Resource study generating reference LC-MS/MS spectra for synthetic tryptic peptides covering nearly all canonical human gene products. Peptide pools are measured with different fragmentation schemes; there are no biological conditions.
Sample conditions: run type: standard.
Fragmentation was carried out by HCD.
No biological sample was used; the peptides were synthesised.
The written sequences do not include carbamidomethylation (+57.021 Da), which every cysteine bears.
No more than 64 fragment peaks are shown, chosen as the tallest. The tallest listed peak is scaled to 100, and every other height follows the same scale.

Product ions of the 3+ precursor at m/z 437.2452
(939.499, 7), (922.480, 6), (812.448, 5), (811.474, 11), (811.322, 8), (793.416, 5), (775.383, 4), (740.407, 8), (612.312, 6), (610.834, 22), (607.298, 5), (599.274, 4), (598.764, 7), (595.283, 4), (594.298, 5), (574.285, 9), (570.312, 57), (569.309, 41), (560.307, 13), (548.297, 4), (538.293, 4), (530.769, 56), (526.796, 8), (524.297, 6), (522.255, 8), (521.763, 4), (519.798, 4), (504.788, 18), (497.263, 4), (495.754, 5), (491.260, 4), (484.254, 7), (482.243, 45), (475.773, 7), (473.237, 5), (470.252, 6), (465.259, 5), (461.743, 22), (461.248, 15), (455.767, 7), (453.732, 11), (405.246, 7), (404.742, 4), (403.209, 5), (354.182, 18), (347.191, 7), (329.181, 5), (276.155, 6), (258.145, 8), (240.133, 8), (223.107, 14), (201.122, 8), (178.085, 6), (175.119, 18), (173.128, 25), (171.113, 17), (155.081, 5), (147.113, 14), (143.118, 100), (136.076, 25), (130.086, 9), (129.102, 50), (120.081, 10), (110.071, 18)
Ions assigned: y1 +K (147.113), y2 +E (276.155), y3 +A (347.191), y4 +H (484.254), y5 +Q (612.312), y6 +K (740.407), y8 +QA (939.499), y8++ (470.252), y9++ +L (526.796), y10++ +S (570.312), b2 +GL (171.113), b3 +S (258.145), y1-H2O (129.102), y1-NH3 (130.086), y3-H2O (329.181), y5-H2O (594.298), y5-NH3 (595.283), y8-NH3 (922.480), y8-H2O++ (461.248), y8-NH3++ (461.743), b3-H2O (240.133), b8-H2O++ (404.742), a2 (143.118), LS-CO internal (173.128), LS internal (201.122), AKQH internal (465.259), immonium H (110.071)
Candidates: {"GLSLQAKQHAEK": "99%"}
Modifications: none; Formula: C56H96N18O18; Calculated mass: 1308.7150 Da; Matched intensity: 50%; Bonds covered: 9 of 11